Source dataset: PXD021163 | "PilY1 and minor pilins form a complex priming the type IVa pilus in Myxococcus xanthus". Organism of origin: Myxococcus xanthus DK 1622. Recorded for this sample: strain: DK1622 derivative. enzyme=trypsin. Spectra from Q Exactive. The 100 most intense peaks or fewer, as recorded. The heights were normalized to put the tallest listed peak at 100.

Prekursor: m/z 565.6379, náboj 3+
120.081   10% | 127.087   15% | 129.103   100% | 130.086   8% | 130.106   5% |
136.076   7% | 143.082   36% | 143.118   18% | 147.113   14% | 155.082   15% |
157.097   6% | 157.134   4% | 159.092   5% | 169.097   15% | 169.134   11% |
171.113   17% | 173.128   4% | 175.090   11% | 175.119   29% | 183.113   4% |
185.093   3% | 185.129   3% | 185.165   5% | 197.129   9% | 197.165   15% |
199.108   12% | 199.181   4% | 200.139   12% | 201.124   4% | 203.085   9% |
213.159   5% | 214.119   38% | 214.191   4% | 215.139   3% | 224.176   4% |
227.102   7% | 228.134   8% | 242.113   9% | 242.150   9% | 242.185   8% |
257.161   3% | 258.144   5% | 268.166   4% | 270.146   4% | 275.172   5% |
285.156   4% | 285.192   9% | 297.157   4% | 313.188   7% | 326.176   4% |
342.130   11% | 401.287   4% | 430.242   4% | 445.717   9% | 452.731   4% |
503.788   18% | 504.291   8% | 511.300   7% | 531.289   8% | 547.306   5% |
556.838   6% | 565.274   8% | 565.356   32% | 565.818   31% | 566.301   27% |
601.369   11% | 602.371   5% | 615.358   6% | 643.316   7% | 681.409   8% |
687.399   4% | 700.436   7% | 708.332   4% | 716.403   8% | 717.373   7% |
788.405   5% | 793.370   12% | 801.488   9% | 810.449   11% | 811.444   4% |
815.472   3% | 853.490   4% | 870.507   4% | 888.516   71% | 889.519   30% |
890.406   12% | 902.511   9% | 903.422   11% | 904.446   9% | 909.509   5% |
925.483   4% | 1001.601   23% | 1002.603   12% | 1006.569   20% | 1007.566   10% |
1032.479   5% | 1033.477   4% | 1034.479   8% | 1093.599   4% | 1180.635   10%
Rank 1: AAAVAMSSPVEGLHVQK
Estimated confidence: 0.99
Modifications: none; Molecular formula: C73H123N21O23S; Calculated mass: 1693.8821 Da; Mass error: +5.7 ppm; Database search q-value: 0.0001; Protein match: YcaO-like fatty acid binding domain protein (MXAN_2397, Q1D9Q6); Position in protein: 359-375; Measured neutral mass: 1693.892 Da
Explained peaks:
m/z 129.103: y1-H2O
m/z 130.086: y1-NH3
m/z 130.106: y1-H2O 13C
m/z 143.082: b2
m/z 147.113: y1
m/z 214.119: b3
m/z 242.150: AAV internal
m/z 257.161: y2-H2O
m/z 258.144: y2-NH3
m/z 275.172: y2
m/z 285.192: a4
m/z 313.188: b4
m/z 503.788: y9(2+)
m/z 504.291: y9(2+) 13C
m/z 511.300: y4
m/z 547.306: y10(2+)
m/z 681.409: y6
m/z 810.449: y7
m/z 909.509: y8
m/z 1006.569: y9
m/z 1007.566: y9 13C
m/z 1093.599: y10
m/z 1180.635: y11
Probably mixed in: KISTVAELIR, charge 2, m/z 565.35; its peaks: y1 175.119, b2 242.185, y3 401.287, y5 601.369, y6 700.436, y7 801.488, y8 888.516, y9 1001.601